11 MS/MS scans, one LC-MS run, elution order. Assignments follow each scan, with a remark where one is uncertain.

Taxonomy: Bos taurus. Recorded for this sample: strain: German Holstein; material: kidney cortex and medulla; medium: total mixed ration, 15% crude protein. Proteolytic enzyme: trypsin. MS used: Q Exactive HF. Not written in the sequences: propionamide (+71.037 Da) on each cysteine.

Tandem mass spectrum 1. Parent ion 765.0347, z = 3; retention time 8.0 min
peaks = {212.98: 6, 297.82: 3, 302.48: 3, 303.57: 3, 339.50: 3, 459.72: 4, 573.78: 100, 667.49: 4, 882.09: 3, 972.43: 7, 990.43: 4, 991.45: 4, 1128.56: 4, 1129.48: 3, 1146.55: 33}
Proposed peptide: GGAGRGPGEDHRPEDRAFGAQR
Conf.: tentative, 60%
Next best: other (tentative, 40%)
Observed mass: 2292.082 Da
Fragment matches:
573.78 → y10++
991.45 → b11
1128.56 → y10-H2O
1146.55 → y10

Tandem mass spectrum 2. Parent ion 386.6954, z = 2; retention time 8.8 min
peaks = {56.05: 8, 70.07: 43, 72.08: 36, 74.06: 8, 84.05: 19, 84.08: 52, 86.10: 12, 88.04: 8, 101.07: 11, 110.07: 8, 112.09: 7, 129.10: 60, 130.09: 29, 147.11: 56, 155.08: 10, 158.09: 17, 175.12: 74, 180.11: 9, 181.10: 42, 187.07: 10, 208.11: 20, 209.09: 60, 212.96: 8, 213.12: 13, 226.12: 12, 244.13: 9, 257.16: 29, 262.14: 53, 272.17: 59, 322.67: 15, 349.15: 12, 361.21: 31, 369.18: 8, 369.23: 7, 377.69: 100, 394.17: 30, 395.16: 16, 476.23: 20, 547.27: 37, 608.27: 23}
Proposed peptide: QPADVDK
Conf.: confident, 99%
Next best: n/a
Organism: Bos taurus; Observed mass: 771.376 Da
Fragment matches:
70.07 → immonium P
72.08 → immonium V
84.05 → immonium Q-NH3
84.08 → immonium K-NH3
88.04 → immonium D
101.07 → a1
129.10 → y1-H2O
130.09 → y1-NH3
147.11 → y1
187.07 → internal AD
208.11 → b2-H2O
209.09 → b2-NH3
226.12 → b2
244.13 → y2-H2O
262.14 → y2
322.67 → y6++
361.21 → y3
377.69 → precursor-H2O++
394.17 → b4-H2O
395.16 → b4-NH3
476.23 → y4
547.27 → y5
608.27 → b6-H2O

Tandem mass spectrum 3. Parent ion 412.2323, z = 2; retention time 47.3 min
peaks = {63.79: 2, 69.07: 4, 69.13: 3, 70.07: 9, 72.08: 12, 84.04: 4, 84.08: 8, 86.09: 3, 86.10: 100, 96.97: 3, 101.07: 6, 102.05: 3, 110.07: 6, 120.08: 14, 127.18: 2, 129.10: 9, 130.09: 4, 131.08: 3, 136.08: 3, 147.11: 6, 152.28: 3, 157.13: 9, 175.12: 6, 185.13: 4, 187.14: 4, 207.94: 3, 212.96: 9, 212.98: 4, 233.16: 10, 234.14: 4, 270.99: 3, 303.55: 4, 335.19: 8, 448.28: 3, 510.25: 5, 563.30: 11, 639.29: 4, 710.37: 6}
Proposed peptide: IFDITSK
Conf.: confident, 99%
Next best: n/a
Organism: Bos taurus; Observed mass: 822.450 Da
Fragment matches:
84.08 → immonium K-NH3
86.10 → immonium L/I
120.08 → immonium F
129.10 → y1-H2O
130.09 → y1-NH3
147.11 → y1
233.16 → a2
234.14 → y2
335.19 → y3
448.28 → y4
563.30 → y5
710.37 → y6

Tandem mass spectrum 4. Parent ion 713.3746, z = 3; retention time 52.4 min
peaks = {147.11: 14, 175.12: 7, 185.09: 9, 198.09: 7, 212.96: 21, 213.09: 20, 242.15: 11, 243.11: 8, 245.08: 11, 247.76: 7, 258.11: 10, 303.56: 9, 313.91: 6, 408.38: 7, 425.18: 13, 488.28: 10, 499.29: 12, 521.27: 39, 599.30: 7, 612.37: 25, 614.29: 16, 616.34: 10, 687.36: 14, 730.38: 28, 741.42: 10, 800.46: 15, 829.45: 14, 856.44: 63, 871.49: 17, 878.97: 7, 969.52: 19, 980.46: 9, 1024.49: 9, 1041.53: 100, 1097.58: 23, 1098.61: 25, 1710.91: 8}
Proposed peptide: KQELIEDLQPDVNQNVQK
Conf.: confident, 99%
Next best: n/a
Organism: Bos taurus; Observed mass: 2137.102 Da
Fragment matches:
147.11 → y1
185.09 → b3-NH3++
213.09 → internal PD
242.15 → internal LQ
243.11 → internal NQ
245.08 → internal ED
258.11 → internal QE
488.28 → y4
499.29 → b4
521.27 → y9++
612.37 → b5
616.34 → y5
730.38 → y6
741.42 → b6
829.45 → y7
856.44 → b7
969.52 → b8
1024.49 → y9-NH3
1041.53 → y9
1097.58 → b9

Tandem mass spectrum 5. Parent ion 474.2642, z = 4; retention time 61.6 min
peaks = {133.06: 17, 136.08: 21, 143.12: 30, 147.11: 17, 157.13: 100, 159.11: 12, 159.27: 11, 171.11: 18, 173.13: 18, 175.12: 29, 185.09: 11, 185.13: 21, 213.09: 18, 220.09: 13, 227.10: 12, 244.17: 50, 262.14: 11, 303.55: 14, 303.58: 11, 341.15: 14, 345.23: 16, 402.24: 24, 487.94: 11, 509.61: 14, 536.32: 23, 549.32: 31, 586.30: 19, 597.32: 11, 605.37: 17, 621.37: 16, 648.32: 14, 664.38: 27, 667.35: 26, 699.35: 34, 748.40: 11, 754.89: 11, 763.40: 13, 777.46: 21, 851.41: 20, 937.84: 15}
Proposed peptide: AIALKPENPM(ox)AHFLLGR
Conf.: fairly confident, 90%
Next best: n/a
Organism: Bos taurus; Observed mass: 1893.028 Da
Fragment matches:
157.13 → a2
175.12 → y1
185.13 → b2
341.15 → internal PEN
345.23 → y3
586.30 → y10++
605.37 → y5
667.35 → y12-CH4SO++
699.35 → y12++
754.89 → y13-NH3++
763.40 → y13++

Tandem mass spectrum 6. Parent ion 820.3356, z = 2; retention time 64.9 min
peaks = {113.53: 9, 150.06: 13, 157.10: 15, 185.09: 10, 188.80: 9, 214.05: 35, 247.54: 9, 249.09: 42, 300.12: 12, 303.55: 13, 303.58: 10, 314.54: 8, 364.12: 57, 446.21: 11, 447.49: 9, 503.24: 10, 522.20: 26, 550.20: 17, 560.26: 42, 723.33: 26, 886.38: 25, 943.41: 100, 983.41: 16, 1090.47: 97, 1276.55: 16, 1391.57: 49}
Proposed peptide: TM(ox)DWFGYYGGPCR
Conf.: confident, 99%
Next best: n/a
Organism: Bos taurus; Observed mass: 1638.657 Da
Fragment matches:
185.09 → b2-CH4SO
249.09 → b2
300.12 → b3-CH4SO
364.12 → b3
446.21 → y3
503.24 → y4
522.20 → a4
550.20 → b4
560.26 → y5
723.33 → y6
886.38 → y7
943.41 → y8
1090.47 → y9
1276.55 → y10
1391.57 → y11

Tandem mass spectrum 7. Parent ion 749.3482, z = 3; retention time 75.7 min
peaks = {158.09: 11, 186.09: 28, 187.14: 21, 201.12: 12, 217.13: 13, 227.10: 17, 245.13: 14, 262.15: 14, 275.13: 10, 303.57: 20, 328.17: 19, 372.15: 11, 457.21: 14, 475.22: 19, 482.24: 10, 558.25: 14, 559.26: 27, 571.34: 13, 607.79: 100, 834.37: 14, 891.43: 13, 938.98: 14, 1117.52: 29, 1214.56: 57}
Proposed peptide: NAGESVPFTEPPESFEFYAK
Conf.: fairly confident, 90%
Next best: n/a
Organism: Bos taurus; Observed mass: 2245.023 Da
Fragment matches:
158.09 → a2
186.09 → b2
201.12 → y2-NH3
217.13 → internal PF-CO
227.10 → internal EP
245.13 → internal PF
372.15 → b4
475.22 → internal PFTE
558.25 → b6
559.26 → y9++
607.79 → y10++
891.43 → y7
1117.52 → y9
1214.56 → y10

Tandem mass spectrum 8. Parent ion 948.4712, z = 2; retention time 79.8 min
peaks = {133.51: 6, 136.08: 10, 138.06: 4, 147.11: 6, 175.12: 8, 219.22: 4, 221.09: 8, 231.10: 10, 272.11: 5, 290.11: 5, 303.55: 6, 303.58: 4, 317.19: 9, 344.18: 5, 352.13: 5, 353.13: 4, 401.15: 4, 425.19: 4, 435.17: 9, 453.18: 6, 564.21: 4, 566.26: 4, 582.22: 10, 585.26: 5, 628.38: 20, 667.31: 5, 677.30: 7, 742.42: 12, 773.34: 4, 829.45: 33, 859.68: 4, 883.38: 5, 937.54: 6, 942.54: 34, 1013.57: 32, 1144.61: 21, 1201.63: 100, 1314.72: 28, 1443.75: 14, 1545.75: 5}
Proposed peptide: YGMTEIGMALSNPLTAAR
Conf.: confident, 99%
Next best: n/a
Organism: Bos taurus; Observed mass: 1894.928 Da
Fragment matches:
136.08 → immonium Y
175.12 → y1
221.09 → b2
231.10 → internal TE
272.11 → internal GMT-H2O
290.11 → internal GMT
317.19 → y3
344.18 → internal TEI
352.13 → b3
425.19 → a4
435.17 → b4-H2O
453.18 → b4
564.21 → b5-H2O
582.22 → b5
628.38 → y6
677.30 → b6-H2O
742.42 → y7
829.45 → y8
883.38 → b8
942.54 → y9
1013.57 → y10
1144.61 → y11
1201.63 → y12
1314.72 → y13
1443.75 → y14

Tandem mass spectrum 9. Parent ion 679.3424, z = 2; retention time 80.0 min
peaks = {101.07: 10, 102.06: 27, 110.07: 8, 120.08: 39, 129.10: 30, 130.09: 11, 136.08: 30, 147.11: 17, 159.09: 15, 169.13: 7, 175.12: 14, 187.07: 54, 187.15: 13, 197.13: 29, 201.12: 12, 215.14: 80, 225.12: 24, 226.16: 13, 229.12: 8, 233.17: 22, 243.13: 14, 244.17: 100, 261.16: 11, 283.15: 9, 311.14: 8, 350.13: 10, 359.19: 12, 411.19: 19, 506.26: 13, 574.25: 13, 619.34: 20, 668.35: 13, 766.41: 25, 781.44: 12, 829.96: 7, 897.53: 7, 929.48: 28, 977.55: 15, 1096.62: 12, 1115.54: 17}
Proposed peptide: ELGEYFLFDPK
Conf.: fairly confident, 90%
Next best: n/a
Organism: Bos taurus; Observed mass: 1356.670 Da
Fragment matches:
102.06 → a1
120.08 → immonium F
129.10 → y1-H2O
130.09 → y1-NH3
136.08 → immonium Y
147.11 → y1
187.07 → internal GE
215.14 → a2
225.12 → b2-H2O
226.16 → y2-H2O
233.17 → internal FL-CO
243.13 → b2
244.17 → y2
261.16 → internal FL
283.15 → internal YF-CO
311.14 → internal YF
350.13 → internal GEY
359.19 → y3
411.19 → b4-H2O
506.26 → y4
574.25 → b5-H2O
619.34 → y5
766.41 → y6
929.48 → y7
1115.54 → y9

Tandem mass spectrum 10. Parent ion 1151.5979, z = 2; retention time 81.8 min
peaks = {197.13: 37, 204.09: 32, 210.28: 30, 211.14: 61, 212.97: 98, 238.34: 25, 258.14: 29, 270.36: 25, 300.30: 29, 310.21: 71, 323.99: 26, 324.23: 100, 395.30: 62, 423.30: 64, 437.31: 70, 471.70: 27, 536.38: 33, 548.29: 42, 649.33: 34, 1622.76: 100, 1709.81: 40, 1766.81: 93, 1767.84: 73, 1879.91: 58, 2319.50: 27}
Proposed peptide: VPLILGSPEDVQEYLTCVQK
Conf.: fairly confident, 90%
Next best: n/a
Organism: Bos taurus; Observed mass: 2301.181 Da
Fragment matches:
197.13 → b2
211.14 → internal PL
258.14 → y2-NH3
310.21 → b3
324.23 → internal PLI
395.30 → a4
423.30 → b4
437.31 → internal PLIL
536.38 → b5
548.29 → y4
649.33 → y5
1622.76 → y13
1709.81 → y14
1766.81 → y15
1879.91 → y16

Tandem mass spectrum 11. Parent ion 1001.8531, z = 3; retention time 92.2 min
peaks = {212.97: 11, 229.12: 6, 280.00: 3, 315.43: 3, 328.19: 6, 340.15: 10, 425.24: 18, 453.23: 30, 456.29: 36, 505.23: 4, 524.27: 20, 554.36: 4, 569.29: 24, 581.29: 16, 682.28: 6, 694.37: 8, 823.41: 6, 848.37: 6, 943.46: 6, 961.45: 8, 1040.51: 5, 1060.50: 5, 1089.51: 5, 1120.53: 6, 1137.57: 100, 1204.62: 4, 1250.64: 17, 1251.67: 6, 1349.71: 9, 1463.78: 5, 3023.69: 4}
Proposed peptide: (pyro)-QDLIAGIDEFLDEVIVLPPGEWDPAIR
Conf.: fairly confident, 90%
Next best: n/a
Organism: Bos taurus; Observed mass: 3002.537 Da
Fragment matches:
229.12 → internal DL
340.15 → b3
425.24 → a4
453.23 → b4
456.29 → y4
505.23 → internal IDEF
524.27 → b5
569.29 → y10++
581.29 → b6
682.28 → internal PPGEWD
694.37 → b7
943.46 → y8
1040.51 → y9
1120.53 → y10-NH3
1137.57 → y10
1250.64 → y11
1349.71 → y12